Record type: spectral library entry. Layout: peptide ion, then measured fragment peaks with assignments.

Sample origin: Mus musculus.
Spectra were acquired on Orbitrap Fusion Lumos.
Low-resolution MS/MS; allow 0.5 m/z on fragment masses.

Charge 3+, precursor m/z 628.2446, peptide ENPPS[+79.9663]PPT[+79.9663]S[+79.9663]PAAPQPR
[136.05,57.7]
[152.05,100.0]
[181.03,28.4]
[199.03,24.6]
[226.10,39.4]
[239.05,31.5]
[249.07,48.6] y4++
[264.08,22.7]
[272.11,52.6] y2
[354.99,35.6]
[362.18,30.0]
[389.44,38.3]
[438.66,38.8]
[440.22,29.0]
[464.11,24.2]
[474.42,25.0]
[482.04,51.5]
[483.12,22.4]
[488.84,25.1]
[497.25,94.8] y4
[498.14,38.5] y4 isotope
[504.59,27.3]
[509.30,24.4]
[512.31,31.9]
[530.14,28.5]
[541.97,27.9]
[544.76,22.8]
[568.23,56.8] y5
[579.55,29.2]
[583.21,43.8]
[590.46,48.9]
[601.29,49.4]
[610.20,23.0]
[611.24,48.4]
[625.41,23.3]
[639.36,28.5] y6
[683.44,22.8]
[722.59,33.2]
[731.26,22.9]
[736.25,37.1] y7
How sure: near certain